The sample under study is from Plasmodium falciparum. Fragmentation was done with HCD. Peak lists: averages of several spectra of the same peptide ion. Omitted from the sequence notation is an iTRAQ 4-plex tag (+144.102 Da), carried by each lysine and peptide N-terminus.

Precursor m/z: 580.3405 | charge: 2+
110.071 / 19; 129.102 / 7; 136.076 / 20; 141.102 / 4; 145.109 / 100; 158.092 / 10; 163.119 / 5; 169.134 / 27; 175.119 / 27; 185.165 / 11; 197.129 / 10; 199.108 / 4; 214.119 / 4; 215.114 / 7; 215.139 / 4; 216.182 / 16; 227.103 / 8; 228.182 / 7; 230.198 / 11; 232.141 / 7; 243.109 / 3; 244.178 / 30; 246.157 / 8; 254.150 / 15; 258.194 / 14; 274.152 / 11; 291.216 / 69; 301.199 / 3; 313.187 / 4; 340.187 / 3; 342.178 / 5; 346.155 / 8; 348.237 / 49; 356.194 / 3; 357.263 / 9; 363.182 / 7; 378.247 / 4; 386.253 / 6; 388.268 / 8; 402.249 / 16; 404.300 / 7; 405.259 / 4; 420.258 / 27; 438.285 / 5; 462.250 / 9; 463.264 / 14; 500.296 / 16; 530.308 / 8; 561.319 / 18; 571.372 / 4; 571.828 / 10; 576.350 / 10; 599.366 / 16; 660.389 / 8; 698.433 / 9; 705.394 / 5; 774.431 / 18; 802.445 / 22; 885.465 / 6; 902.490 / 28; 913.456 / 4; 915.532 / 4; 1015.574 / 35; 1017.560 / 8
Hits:
#1 LQNVVVMGR | confident, 99%
Mods: only the fixed ones | Chemical formula: C47[13C]3H90N15[15N]O13S | Monoisotopic mass: 1158.6665 Da | Share of listed intensity explained: 40% | Backbone bonds with an ion: 8 of 8 | Order not fixed by the main ion series: none
Ions assigned: y_1 at 175.119, y_2 at 232.141, y_3 at 363.182, y_4 at 462.250, y_5 at 561.319, y_6 at 660.389, y_7 at 774.431, y_8 at 902.490, b_1 at 258.194, b_2 at 386.253, b_3 at 500.296, b_4 at 599.366, b_5 at 698.433, y_1-NH3 at 158.092, y_2-NH3 at 215.114, y_3-NH3 at 346.155, y_8-NH3 at 885.465, a_1 at 230.198, a_4 at 571.372, parent-NH3^2+ at 571.828, int. NVV at 313.187, int. QNV at 342.178, whole tag at 145.109